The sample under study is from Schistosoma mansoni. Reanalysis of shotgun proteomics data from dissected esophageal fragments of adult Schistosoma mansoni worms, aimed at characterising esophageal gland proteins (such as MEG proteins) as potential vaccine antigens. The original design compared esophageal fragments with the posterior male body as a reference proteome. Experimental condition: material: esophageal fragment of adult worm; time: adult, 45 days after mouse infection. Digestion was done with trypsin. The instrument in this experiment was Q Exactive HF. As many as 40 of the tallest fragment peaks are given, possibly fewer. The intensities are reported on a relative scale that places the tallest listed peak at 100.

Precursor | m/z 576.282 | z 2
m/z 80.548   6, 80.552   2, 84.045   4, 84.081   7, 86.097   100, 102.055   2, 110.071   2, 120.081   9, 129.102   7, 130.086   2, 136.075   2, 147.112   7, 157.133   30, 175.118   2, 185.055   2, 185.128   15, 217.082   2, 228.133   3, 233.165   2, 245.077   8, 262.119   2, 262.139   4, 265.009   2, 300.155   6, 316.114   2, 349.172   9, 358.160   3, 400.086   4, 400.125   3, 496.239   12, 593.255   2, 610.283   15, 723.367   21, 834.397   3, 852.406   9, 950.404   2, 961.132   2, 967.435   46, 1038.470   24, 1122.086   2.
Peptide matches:
  LADELNFSDK - 99%
Modified residues: none | Molecular formula: C50H78N12O19 | Monoisotopic mass: 1150.5506 Da | Share of listed intensity explained: 92% | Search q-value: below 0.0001 | Source protein: Eukaryotic translation initiation factor 2 subunit 2 (C4QPK4) | Species: Schistosoma mansoni | Observed mass: 1150.549 Da
Assigned peaks:
m/z 80.548   6 = ?, 80.552   2 = ?, 84.045   4 = imm. E-H2O, 84.081   7 = imm. K-NH3, 86.097   100 = imm. L/I, 102.055   2 = imm. E, 110.071   2 = ?, 120.081   9 = imm. F, 129.102   7 = y1-H2O, 130.086   2 = y1-NH3, 136.075   2 = ?, 147.112   7 = y1, 157.133   30 = a2, 175.118   2 = ?, 185.055   2 = ?, 185.128   15 = b2, 217.082   2 = internal-DE-CO, 228.133   3 = internal-LN, 233.165   2 = ?, 245.077   8 = internal-DE, 262.119   2 = internal-NF, 262.139   4 = y2, 265.009   2 = ?, 300.155   6 = b3, 316.114   2 = internal-ADE, 349.172   9 = y3, 358.160   3 = internal-DEL, 400.086   4 = ?, 400.125   3 = ?, 496.239   12 = y4, 593.255   2 = y5-NH3, 610.283   15 = y5, 723.367   21 = y6, 834.397   3 = y7-H2O, 852.406   9 = y7, 950.404   2 = y8-NH3, 961.132   2 = ?, 967.435   46 = y8, 1038.470   24 = y9, 1122.086   2 = ?.